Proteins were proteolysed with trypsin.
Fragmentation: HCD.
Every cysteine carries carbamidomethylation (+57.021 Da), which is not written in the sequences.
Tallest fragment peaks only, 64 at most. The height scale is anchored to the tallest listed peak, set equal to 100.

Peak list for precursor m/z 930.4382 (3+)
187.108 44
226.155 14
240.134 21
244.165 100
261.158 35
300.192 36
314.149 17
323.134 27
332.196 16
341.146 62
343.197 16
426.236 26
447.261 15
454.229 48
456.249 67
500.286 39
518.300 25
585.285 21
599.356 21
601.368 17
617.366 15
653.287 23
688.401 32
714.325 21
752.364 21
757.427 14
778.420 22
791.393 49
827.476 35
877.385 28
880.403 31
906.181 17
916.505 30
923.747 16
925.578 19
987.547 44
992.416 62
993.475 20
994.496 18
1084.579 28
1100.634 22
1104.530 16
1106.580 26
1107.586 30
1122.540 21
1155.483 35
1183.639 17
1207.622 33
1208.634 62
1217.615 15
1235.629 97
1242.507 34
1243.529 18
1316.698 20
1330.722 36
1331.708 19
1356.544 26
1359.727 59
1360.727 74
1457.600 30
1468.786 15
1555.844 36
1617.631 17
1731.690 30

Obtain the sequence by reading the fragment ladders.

Given a precursor m/z of 930.4382 and a charge of 3+, the neutral mass equals 2788.293 Da.

With water plus a proton (19.018) as the starting point, the y ladder from the C-terminus reads:
y2 244.165: +225.147 = a gap that could be K + P
y4 456.249: +212.084 = a gap that could be D + P
y5 585.285: +129.036 = E
y6 714.325: +129.040 = E
y7 877.385: +163.060 = Y
y8 992.416: +115.031 = D
y9 1155.483: +163.067 = Y
y10 1242.507: +87.024 = S
y11 1356.544: +114.037 = N
y12 1457.600: +101.056 = T
y13 1617.631: +160.031 = C(+57.02)
y14 1731.690: +114.059 = N
Intact peptide (MH+) less the final y ion: 1057.61 = an open gap

The b-ion series, read from the N-terminus, with a start of 1.007 (one proton):
b2 187.108: +186.101 = a gap that could be S + V
b3 300.192: +113.084 = L/I
b4 447.261: +147.069 = F
b5 518.300: +71.039 = A
b6 617.366: +99.066 = V
b7 688.401: +71.035 = A

Between the cleavages of b 688.401 and y 1731.690, by the precursor mass: 370.22 = an open gap

Sequence with mass gaps: <186.101>LFAVA<370.22>NCTNSYDYEE<212.084><225.147>. Read L as L or I.

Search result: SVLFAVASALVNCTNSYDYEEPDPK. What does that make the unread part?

SV weighs 186.100, for the gap of 186.101.
SALV weighs 370.222, for the gap of 370.22.
PD weighs 212.080, for the gap of 212.084.
PK weighs 225.148, for the gap of 225.147.
Calculated mass 2788.290 Da; observed 2788.293 Da.

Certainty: very strong, 99%
Ions assigned: 187.108 b2; 226.155 y2-H2O; 244.165 y2; 300.192 b3; 332.196 internal-LFA; 343.197 internal-ASAL; 447.261 b4; 456.249 y4; 500.286 b5-H2O; 518.300 b5; 585.285 y5; 599.356 b6-H2O; 617.366 b6; 688.401 b7; 714.325 y6; 757.427 b8-H2O; 877.385 y7; 992.416 y8; 1155.483 y9; 1242.507 y10; 1356.544 y11; 1457.600 y12; 1617.631 y13; 1731.690 y14